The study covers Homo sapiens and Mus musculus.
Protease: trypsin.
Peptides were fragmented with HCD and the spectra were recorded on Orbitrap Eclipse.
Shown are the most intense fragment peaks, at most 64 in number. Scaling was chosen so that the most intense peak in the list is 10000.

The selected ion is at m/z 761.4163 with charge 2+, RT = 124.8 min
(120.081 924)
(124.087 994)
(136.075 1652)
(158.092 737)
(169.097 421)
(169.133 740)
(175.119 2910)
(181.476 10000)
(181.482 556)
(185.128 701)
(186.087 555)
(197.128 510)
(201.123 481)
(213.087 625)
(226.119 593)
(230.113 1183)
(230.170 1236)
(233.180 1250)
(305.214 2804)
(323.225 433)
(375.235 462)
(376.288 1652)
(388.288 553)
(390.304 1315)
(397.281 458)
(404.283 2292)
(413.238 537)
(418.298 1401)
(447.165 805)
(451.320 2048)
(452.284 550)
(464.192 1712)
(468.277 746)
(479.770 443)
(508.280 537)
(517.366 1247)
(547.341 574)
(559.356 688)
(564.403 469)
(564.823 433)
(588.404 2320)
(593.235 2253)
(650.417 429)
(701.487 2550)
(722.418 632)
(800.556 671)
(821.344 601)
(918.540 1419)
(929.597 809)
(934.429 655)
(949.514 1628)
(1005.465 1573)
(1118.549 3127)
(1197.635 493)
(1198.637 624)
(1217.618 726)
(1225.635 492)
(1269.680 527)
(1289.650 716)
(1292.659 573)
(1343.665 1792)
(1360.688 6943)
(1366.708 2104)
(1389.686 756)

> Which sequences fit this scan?
(tmtpro)-VLALVEEC(cam)ER
Posterior probability: 0.99
Also possible: none found

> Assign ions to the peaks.
158.092: y1-NH3; 175.119: y1; 305.214: tag ion; 376.288: a1; 397.281: int LALV; 404.283: b1; 413.238: int ALVE; 447.165: y3-NH3; 464.192: y3; 517.366: b2; 588.404: b3; 593.235: y4; 701.487: b4; 800.556: b5; 821.344: y6; 929.597: b6; 934.429: y7; 1005.465: y8; 1118.549: y9